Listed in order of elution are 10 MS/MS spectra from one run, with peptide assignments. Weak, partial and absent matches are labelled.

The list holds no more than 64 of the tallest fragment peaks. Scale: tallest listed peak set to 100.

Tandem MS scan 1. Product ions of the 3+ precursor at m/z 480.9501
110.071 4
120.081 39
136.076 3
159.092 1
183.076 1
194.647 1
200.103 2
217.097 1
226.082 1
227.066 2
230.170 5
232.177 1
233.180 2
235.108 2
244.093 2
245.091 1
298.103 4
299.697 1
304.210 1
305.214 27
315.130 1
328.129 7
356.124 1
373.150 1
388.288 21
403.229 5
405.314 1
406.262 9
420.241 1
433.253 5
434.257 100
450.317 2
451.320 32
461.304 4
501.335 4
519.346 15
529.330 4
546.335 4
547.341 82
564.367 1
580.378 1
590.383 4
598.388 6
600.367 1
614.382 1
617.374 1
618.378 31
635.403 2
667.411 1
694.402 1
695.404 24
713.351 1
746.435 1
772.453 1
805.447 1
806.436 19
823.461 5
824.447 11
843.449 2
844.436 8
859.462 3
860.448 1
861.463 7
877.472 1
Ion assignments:
b1: 434.26
b2: 547.34
imm. F: 120.08
y1: 451.32
b3: 618.38
cleaved tag: 305.21
y3: 695.40
y4-NH3: 806.44
a2: 519.35
a1: 406.26
y2: 598.39
y4: 823.46
y4-H2O^2: 403.23
a3: 590.38
b2-H2O: 529.33
AQ internal: 200.10
b5: 843.45
y2-H2O: 580.38
D[-18.0106]F-CO internal: 217.10
QD[-18.0106]F internal: 373.15
y2^2: 299.70
D[-18.0106]F internal: 245.09
b4: 746.44
y5-NH3: 877.47
b3-H2O: 600.37
y4-H2O: 805.45
QD[-18.0106] internal: 226.08
Proposed peptides:
1. [+304.2071]-EIAQD[-18.0106]FK[+304.2071] (prob. 0.90)
Formula: C54[13C]14H107N11[15N]4O18
Precursor mass error: +1.0 ppm

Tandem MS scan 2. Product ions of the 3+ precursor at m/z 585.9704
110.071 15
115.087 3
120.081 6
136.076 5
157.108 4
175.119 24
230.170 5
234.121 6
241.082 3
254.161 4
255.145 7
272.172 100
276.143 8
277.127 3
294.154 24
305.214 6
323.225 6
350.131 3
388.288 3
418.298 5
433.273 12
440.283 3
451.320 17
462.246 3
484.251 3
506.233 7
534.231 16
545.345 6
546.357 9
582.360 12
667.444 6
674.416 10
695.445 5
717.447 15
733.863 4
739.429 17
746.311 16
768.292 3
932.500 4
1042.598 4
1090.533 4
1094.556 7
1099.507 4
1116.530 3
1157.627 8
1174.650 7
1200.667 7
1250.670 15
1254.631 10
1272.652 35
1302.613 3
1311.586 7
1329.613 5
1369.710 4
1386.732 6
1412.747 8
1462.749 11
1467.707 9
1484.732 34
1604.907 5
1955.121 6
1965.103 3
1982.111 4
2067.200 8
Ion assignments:
y2: 272.17
b8: 1272.65
b10: 1484.73
y1: 175.12
b4: 739.43
FRDD internal: 534.23
b8-H2O: 1254.63
b10-NH3: 1467.71
b7: 1157.63
y2-NH3: 255.15
imm. F: 120.08
cleaved tag: 305.21
b1: 418.30
b6: 1042.60
b10-H2O^2: 733.86
b9: 1369.71
y2-H2O: 254.16
y1-H2O: 157.11
y4: 484.25
Proposed peptides:
1. [+304.2071]-LIADFRDDPDPR with a sodium ion in place of a proton (+21.982 Da); the site is not settled (prob. 0.90)

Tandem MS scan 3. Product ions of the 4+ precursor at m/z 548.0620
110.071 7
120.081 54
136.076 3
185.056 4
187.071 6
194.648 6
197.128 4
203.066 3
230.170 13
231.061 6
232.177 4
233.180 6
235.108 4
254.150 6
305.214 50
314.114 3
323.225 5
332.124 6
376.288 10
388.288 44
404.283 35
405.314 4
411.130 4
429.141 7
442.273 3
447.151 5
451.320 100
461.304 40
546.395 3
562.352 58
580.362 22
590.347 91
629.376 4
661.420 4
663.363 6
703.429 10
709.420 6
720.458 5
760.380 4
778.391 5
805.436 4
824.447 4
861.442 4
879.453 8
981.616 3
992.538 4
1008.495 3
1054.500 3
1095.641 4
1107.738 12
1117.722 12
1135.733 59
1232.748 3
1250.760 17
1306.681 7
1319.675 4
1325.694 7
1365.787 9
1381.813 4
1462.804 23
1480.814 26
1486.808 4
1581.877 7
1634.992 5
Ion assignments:
y1: 451.32
b3: 590.35
b5: 1135.73
a3: 562.35
imm. F: 120.08
cleaved tag: 305.21
b2: 461.30
b1: 404.28
b8: 1462.80
y2: 580.36
b6: 1250.76
b5-H2O: 1117.72
a5: 1107.74
b4: 703.43
a1: 376.29
b7: 1365.79
y8-H2O: 1581.88
DD internal: 231.06
GE internal: 187.07
y3-H2O: 709.42
K[+304.2071]DD internal: 663.36
K[+304.2071]DDD[-18.0106] internal: 760.38
y4: 824.45
LK[+304.2071]D internal: 661.42
b10-NH3^2: 861.44
b9^2: 805.44
y7: 1486.81
y6: 1054.50
b6-H2O: 1232.75
DD-CO internal: 203.07
LK[+304.2071] internal: 546.40
Proposed peptides:
1. [+304.2071]-VGELK[+304.2071]DDD[-18.0106]FEK[+304.2071] (prob. 0.50)
2. [+304.2071]-VGELK[+304.2071]DDDFE[-18.0106]K[+304.2071] (prob. 0.20)

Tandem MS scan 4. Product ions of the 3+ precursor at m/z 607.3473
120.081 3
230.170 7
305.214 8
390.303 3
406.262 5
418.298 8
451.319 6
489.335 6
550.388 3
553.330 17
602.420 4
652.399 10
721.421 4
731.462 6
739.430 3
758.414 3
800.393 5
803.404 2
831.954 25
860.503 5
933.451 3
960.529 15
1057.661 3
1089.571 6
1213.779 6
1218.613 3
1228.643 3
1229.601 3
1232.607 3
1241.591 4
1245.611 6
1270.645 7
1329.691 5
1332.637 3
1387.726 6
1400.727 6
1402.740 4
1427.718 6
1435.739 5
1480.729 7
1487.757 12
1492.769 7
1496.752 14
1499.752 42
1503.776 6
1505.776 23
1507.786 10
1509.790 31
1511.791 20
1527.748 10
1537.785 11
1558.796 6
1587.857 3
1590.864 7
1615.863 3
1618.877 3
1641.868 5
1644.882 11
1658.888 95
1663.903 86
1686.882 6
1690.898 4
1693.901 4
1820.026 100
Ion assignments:
prec: 1820.03
y6: 960.53
cleaved tag: 305.21
b1: 418.30
b9: 1270.65
y1: 451.32
b4: 731.46
y7: 1089.57
b2: 489.34
b5: 860.50
b3: 602.42
y10: 1402.74
a1: 390.30
y8: 1218.61
y2: 550.39
Proposed peptides:
1. [+304.2071]-LALEETGTEVK[+304.2071] with a sodium ion in place of a proton (+21.982 Da); the site is not settled (prob. 0.40)

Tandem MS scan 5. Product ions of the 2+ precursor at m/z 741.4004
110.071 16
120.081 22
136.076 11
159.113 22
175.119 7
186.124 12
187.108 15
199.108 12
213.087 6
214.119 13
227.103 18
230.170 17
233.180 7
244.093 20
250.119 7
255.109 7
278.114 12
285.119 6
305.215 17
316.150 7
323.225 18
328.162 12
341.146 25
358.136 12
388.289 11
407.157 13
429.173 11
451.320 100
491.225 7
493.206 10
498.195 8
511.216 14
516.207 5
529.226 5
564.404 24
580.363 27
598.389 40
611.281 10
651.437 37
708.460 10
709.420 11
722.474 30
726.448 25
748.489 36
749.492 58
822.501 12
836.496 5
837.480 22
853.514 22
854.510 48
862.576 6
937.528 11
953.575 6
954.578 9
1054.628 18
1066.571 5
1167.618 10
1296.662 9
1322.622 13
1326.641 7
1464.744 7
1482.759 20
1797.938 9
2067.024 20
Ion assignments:
y1: 451.32
y3: 651.44
y4: 722.47
y2: 564.40
y5: 853.51
b2: 244.09
cleaved tag: 305.22
b3: 358.14
b4: 429.17
b6-H2O: 611.28
b5-H2O: 498.20
b5: 516.21
Proposed peptides:
1. DQNASIMASLK[+304.2071] (prob. 0.99)
Formula: C56[13C]7H109N15[15N]2O21S
Precursor mass error: -1.2 ppm

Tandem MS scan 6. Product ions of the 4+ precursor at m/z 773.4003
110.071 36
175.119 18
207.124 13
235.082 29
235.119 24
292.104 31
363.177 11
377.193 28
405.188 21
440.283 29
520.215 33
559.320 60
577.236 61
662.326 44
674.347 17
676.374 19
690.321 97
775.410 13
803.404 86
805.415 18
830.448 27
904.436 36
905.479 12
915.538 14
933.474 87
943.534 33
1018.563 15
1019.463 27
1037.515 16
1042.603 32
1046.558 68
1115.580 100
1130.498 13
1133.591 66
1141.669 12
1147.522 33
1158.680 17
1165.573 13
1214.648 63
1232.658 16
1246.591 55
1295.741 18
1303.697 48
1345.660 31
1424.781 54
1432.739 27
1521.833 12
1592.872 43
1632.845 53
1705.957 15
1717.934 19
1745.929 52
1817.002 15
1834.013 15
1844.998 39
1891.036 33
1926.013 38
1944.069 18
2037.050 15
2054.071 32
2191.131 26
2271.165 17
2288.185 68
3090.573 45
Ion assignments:
b18: 2288.19
y5: 559.32
y11: 1246.59
b12: 1632.85
b13: 1745.93
prec: 3090.57
b14: 1845.00
y8: 904.44
imm. H: 110.07
y10: 1147.52
y12: 1345.66
y9: 1019.46
a13: 1717.93
y1: 175.12
b15: 1944.07
y6: 674.35
b18-NH3: 2271.17
a14: 1817.00
y10-NH3: 1130.50
PHQ internal: 363.18
Proposed peptides:
1. [+304.2071]-HN[-17.0265]GIDGLIPHQYIVVQDTEDGVVER (prob. 0.20)
2. [+304.2071]-HNGIDGLIPHQ[-17.0265]YIVVQDTEDGVVER (prob. 0.10)

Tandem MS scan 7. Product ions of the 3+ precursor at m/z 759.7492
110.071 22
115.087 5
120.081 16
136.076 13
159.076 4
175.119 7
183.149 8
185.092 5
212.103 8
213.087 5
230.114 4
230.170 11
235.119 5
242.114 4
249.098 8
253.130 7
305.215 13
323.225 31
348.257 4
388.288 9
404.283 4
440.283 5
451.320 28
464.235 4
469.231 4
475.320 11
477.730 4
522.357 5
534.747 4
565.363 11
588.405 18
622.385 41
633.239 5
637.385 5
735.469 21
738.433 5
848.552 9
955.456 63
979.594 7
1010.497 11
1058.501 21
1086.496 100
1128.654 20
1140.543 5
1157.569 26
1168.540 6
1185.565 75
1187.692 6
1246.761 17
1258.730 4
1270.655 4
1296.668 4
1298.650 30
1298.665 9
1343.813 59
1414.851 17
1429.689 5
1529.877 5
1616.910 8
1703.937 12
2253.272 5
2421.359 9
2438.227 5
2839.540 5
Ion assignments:
b7: 1086.50
b8: 1185.57
b6: 955.46
y3: 622.39
b9: 1298.65
y1: 451.32
a8: 1157.57
imm. H: 110.07
y4: 735.47
a7: 1058.50
cleaved tag: 305.22
y2: 565.36
y5: 848.55
y6: 979.59
b8-NH3: 1168.54
b10: 1429.69
b6-H2O^2: 469.23
b7-H2O^2: 534.75
a9: 1270.66
Proposed peptides:
1. [+304.2071]-QHSN[-17.0265]SNMVIMLIGNK[+304.2071] (prob. 0.30)
2. [+304.2071]-QHSNSN[-17.0265]MVIMLIGNK[+304.2071] (prob. 0.25)
3. [+304.2071]-Q[-17.0265]HSNSNMVIMLIGNK[+304.2071] (prob. 0.15)

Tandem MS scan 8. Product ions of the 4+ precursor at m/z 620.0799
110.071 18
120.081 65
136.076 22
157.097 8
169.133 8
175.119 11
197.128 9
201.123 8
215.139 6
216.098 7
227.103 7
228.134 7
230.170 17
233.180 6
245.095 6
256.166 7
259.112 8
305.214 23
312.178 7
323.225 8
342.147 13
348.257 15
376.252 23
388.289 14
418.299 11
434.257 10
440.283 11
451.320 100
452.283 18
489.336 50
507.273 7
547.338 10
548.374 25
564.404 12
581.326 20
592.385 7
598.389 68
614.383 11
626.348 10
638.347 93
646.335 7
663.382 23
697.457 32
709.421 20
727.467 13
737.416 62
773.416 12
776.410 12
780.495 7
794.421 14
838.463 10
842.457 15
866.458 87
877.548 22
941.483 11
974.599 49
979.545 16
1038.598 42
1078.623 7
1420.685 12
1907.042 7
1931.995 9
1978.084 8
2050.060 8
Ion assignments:
y1: 451.32
b3: 638.35
b5: 866.46
y2: 598.39
imm. F: 120.08
b4: 737.42
y6-CH4SO: 974.60
y6: 1038.60
y3: 697.46
cleaved tag: 305.21
y5-CH4SO: 877.55
b2: 581.33
a4: 709.42
b1: 452.28
b6: 979.55
PPM[+15.9949] internal: 342.15
b10-H2O: 1420.69
a5: 838.46
GV internal: 157.10
y4-CH4SO: 780.50
EP internal: 227.10
NT internal: 216.10
LN internal: 228.13
PM[+15.9949] internal: 245.10
Proposed peptides:
1. [+304.2071]-FEGVELNTDEPPM[+15.9949]VFK[+304.2071] as its M+1 isotope (prob. 0.90)
Formula: C100[13C]14H176N20[15N]4O34S

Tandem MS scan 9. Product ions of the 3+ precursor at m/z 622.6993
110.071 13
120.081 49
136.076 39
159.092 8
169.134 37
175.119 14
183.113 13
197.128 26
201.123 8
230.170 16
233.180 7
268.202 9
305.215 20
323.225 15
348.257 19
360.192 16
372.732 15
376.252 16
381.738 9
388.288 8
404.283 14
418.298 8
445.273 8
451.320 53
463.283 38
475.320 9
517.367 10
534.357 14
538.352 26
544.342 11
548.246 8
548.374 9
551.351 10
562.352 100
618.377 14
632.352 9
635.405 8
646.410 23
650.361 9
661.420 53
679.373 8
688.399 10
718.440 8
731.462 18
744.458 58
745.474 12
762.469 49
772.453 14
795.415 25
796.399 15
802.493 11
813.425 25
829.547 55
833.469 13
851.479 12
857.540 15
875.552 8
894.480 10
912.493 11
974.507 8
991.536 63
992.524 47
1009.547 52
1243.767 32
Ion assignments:
b3: 562.35
y8: 991.54
b5-H2O: 744.46
b4: 661.42
imm. F: 120.08
b5: 762.47
imm. Y: 136.08
b2: 463.28
PV-CO internal: 169.13
PV internal: 197.13
y6: 795.42
cleaved tag: 305.22
a1: 348.26
PVY internal: 360.19
b1: 376.25
b6-H2O: 857.54
y1: 175.12
a3: 534.36
VT-H2O internal: 183.11
b3-H2O: 544.34
y7: 894.48
y5: 632.35
y8-NH3: 974.51
b2-H2O: 445.27
b6: 875.55
VT internal: 201.12
Proposed peptides:
1. [+304.2071]-ASVVTLPVYLNFT[-18.0106]R (prob. 0.35)

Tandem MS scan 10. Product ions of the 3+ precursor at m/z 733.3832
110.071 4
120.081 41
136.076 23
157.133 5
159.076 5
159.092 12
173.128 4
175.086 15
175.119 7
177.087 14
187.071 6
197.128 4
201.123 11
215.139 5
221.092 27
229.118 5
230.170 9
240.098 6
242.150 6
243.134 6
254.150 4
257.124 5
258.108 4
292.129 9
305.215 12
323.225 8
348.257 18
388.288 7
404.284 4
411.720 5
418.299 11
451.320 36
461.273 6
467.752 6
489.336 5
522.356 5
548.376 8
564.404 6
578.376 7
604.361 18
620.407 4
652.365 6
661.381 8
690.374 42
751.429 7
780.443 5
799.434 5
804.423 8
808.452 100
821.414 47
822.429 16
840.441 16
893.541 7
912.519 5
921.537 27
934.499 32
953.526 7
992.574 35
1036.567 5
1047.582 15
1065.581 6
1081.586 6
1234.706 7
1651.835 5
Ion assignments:
b5: 821.41
b4: 690.37
imm. F: 120.08
b6: 934.50
b7: 1047.58
y2: 177.09
cleaved tag: 305.22
b12: 1651.84
y2-H2O: 159.08
AAD internal: 258.11
Proposed peptides:
1. [+304.2071]-QAADMILLDDNFASIVTG (prob. 0.90)
Formula: C90[13C]7H157N21[15N]2O32S
Precursor mass error: +0.7 ppm

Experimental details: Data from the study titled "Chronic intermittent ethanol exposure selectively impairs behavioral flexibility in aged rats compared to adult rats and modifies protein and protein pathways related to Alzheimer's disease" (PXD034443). The sample was sourced from Rattus norvegicus. Sample conditions: material: hippocampus; time: young adult (8 weeks old at start); tmt mix: ethanol gavage and water gavage rats; fraction: 22. Digestion: trypsin. Acquired on Q Exactive HF.